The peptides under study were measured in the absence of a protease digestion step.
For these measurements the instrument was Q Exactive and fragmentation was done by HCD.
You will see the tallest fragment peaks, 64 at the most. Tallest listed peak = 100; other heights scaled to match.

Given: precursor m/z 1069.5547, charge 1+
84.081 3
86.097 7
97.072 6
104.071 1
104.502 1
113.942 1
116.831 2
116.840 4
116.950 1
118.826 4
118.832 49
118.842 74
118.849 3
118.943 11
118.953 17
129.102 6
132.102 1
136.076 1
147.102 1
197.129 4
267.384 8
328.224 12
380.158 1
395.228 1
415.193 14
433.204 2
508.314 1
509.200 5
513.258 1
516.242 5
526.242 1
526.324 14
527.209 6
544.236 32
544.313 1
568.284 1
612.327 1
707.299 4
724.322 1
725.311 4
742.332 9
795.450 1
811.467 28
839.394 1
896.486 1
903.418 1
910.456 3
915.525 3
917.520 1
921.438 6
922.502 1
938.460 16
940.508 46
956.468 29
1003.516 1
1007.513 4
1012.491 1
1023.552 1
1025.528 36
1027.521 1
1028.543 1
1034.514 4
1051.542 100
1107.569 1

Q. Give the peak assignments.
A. 86.097: imm. L/I | 132.102: y1 | 197.129: internal PV | 328.224: y3 | 395.228: internal PTPV | 415.193: b3 | 508.314: y5-H2O | 516.242: a4 | 526.324: y5 | 527.209: b4-NH3 | 544.236: b4 | 724.322: b6-H2O | 725.311: b6-NH3 | 742.332: b6 | 811.467: y7 | 839.394: b7 | 921.438: b8-NH3 | 922.502: y8-H2O | 938.460: b8 | 940.508: y8 | 1051.542: precursor-H2O

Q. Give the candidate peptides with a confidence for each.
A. EEREPTPVL [99%]

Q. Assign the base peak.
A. The ion precursor-H2O gives the peak at m/z 1051.542; it corresponds to the whole peptide after loss of water.

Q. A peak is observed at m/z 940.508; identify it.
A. m/z 940.508, ion y8, the last 8 residues (EREPTPVL), charge 1+.

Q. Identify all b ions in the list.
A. b3, b4, b6, b7 and b8.

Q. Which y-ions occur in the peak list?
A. y1, y3, y5, y7 and y8.